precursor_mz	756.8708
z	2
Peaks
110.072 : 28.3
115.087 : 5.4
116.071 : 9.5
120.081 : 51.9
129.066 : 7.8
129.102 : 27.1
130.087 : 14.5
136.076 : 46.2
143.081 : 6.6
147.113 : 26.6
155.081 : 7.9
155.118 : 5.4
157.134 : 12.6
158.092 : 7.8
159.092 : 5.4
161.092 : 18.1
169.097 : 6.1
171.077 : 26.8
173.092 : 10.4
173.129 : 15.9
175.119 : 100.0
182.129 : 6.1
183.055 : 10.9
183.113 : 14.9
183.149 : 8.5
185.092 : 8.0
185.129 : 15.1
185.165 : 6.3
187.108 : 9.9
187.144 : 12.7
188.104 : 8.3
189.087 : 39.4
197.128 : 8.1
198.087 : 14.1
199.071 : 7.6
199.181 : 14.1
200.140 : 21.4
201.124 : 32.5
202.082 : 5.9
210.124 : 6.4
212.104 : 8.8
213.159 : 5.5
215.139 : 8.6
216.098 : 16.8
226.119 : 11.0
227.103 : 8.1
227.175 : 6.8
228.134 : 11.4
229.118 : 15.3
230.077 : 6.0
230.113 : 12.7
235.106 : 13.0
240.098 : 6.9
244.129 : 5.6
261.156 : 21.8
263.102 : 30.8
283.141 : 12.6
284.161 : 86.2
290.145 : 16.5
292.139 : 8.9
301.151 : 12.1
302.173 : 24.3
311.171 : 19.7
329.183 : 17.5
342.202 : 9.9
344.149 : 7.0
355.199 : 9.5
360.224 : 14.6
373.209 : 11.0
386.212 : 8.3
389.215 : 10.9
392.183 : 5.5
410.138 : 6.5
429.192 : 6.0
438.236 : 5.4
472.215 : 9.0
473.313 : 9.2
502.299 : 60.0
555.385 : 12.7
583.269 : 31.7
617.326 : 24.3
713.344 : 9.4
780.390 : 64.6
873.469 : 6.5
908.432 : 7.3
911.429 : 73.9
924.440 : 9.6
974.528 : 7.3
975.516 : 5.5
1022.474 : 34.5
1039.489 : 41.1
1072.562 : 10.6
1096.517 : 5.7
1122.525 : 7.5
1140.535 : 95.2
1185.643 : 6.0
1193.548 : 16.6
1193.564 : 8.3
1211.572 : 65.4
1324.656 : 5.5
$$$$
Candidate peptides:
1) TSLATQMYDLVDR (confidence 99%)
PTMs: none
Calculated monoisotopic mass: 1511.7290 Da
Mass error: -1.3 ppm
Intensity explained: 58%
Backbone bonds with an ion: 11 of 12
From protein: Inhibitor of growth protein (LOC118271746, A0A2H1X217)
Order not shown by the fragments: T1-S2
Explained peaks: y1 175.119, y9 1140.535, b3-H2O 284.161, y7 911.429, y10 1211.572, y6 780.390, y4 502.299, Y immonium 136.076, y8 1039.489, b2 189.087, SL internal 201.124, b2-H2O 171.077, b3 302.173, y5 617.326, a2 161.092, y2 290.145, SL-CO internal 173.129, DL internal 229.118, LA internal 185.129, SL-H2O internal 183.113, TQ internal 230.113, ATQ-H2O internal 283.141, LA-CO internal 157.134, ATQ internal 301.151, b4 373.209, y3 389.215, AT internal 173.092, b4-H2O 355.199, TQ-H2O internal 212.104, y10-H2O 1193.564, AT-H2O internal 155.081, y1-NH3 158.092, y9-H2O 1122.525, MYD internal 410.138, LV-CO internal 185.165, YDL internal 392.183, y11 1324.656, LV internal 213.159

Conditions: The study's record names Spodoptera frugiperda and Trichoplusia ni. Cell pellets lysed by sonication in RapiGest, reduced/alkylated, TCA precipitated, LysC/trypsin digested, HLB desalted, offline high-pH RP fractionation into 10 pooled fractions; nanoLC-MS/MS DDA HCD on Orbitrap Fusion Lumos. Conditions of this sample: strain: Sf21; material: cells; extract: tryptic peptides, high pH reversed-phase prefractionated; method: MaxQuant Andromeda peak list, HCD FTMS. Enzyme used for proteolysis: trypsin. Where isotope peaks gave a fragment's charge, it was converted to its singly charged m/z.